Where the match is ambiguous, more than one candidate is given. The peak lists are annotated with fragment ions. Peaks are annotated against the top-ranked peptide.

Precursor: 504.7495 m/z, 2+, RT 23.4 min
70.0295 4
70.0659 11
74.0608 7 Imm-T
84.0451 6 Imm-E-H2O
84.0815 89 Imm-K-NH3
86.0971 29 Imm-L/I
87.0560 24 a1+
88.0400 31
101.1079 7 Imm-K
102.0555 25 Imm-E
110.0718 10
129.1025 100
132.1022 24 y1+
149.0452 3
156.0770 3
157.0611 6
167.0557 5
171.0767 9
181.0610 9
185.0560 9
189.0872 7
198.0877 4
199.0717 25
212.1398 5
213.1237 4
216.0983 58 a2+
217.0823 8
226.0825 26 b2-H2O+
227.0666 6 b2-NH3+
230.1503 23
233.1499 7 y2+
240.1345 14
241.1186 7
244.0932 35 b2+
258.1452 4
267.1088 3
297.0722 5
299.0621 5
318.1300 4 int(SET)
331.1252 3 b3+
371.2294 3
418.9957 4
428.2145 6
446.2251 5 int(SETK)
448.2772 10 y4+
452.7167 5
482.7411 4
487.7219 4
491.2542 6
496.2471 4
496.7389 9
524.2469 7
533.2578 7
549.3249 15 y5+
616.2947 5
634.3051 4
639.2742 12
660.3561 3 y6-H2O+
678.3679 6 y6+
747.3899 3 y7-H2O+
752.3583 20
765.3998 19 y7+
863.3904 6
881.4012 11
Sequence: NESETKSTL
Certainty: 99%
Elemental formula: C40H69N11O19 | Share of listed intensity explained: 49% | Cleavages seen: 6 of 8 | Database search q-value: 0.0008 | Residues the ladder does not order: N1-E2, K6-S7

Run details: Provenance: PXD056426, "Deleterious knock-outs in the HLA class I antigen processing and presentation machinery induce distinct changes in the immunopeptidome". This sample is of Homo sapiens origin. Sample details: strain: HAP1; material: cultured cells; extract: HLA class I immunopeptides (W6/32 immunoprecipitation). The spectra come from peptides that were not subjected to protease digestion. How were the spectra acquired? On Q Exactive HF, using HCD.